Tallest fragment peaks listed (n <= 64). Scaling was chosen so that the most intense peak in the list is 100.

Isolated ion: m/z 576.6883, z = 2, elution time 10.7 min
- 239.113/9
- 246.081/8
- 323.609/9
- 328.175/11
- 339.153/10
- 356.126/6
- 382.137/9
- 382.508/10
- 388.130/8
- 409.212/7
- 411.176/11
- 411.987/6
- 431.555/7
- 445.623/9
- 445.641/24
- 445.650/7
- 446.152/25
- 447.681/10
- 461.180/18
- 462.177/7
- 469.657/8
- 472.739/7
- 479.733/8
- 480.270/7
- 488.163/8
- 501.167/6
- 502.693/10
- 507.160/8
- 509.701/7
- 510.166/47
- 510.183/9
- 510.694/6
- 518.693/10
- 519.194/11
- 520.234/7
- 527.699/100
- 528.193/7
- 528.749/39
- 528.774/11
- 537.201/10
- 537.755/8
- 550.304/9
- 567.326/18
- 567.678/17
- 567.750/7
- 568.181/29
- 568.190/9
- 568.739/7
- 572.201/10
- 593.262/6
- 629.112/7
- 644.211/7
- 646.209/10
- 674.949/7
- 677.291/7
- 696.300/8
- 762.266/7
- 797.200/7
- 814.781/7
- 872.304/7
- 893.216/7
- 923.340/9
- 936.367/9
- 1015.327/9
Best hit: HGS[Phospho]FHEDED
ID confidence: 0.95
Elemental formula: C44H58N13O22P
Backbone bonds with an ion: 5 of 8
Protein match: Msx2-interacting protein (SPEN, Q96T58)
Position in protein: 1266-1274
Measured neutral mass: 1151.362 Da
Stretches of unproven order: H1-F4
Fragment matches: {"b5(2+)": 323.609, "internal-HED": 382.137, "b6(2+)": 388.130, "b4-H3PO4": 411.176, "b7(2+)": 445.641, "b8-H3PO4(2+)": 461.180, "y4": 507.160, "b8(2+)": 510.166, "prec-H3PO4(2+)": 527.699, "prec-H2O(2+)": 567.678, "y5": 644.211, "b5": 646.209}

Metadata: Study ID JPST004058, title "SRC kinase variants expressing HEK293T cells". Organism: Homo sapiens. Sample details: strain: HEK293T; material: cell lysate; extract: TiO2 phosphopeptide enrichment. Cleavage enzyme: trypsin.